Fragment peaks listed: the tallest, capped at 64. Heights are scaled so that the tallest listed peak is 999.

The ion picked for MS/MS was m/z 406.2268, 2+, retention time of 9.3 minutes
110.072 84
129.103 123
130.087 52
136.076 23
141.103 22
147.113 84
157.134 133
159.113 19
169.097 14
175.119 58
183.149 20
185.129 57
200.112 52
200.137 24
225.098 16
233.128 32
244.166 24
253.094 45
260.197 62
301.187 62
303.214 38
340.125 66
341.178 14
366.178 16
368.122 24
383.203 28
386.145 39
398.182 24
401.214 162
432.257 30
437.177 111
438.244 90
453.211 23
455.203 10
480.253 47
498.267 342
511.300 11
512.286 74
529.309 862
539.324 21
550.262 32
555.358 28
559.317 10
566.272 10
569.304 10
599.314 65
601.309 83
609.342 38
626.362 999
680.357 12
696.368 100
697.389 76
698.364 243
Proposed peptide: IPYHGPK
ID confidence: secure
Also possible: none close
PTMs: none; Molecular formula: C39H58N10O9; Monoisotopic mass: 810.4388 Da; Precursor mass error: +0.3 ppm; Observed mass: 810.439 Da
Identified fragments: H immonium = 110.072 | y_1-H2O+ = 129.103 | y_1-NH3+ = 130.087 | Y immonium = 136.076 | y_1+ = 147.113 | a_2+ = 183.149 | y_2+ = 244.166 | y_3+ = 301.187 | y_4+ = 438.244 | y_5+ = 601.309 | y_6+ = 698.364

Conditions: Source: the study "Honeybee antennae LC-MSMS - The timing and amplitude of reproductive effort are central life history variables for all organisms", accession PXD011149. The specimen is from Apis mellifera. Digestion of the proteins employed trypsin. Tandem mass spectra were obtained on Q Exactive.